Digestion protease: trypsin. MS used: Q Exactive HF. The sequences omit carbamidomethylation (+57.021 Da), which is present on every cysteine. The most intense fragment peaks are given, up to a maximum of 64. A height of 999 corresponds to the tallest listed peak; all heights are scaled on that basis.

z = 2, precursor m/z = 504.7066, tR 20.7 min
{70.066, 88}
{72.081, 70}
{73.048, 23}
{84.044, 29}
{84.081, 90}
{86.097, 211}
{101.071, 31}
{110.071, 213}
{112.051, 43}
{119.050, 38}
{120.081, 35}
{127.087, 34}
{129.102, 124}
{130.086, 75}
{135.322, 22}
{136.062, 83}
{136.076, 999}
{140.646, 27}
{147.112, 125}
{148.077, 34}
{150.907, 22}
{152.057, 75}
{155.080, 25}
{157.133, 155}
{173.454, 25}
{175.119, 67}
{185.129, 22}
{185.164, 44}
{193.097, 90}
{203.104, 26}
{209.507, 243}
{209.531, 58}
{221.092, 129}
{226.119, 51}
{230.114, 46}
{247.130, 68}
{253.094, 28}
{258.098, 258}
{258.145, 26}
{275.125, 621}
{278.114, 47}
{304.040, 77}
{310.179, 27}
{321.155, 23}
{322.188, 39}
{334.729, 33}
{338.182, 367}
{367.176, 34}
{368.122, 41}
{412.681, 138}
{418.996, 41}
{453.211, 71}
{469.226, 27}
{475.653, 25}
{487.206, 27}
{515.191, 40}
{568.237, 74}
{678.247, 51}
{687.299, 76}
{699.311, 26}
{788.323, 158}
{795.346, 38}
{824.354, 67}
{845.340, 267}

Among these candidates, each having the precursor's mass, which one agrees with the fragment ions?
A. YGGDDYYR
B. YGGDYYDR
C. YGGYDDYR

C, i.e. YGGYDDYR.

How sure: very strong
Peak labels: 175.119 [y1]; 338.182 [y2]; 453.211 [y3]; 568.237 [y4]; 788.323 [y6]; 845.340 [y7]; 221.092 [b2]; 278.114 [b3]; 321.155 [y2-NH3]; 193.097 [a2]; 136.076 [Imm-Y]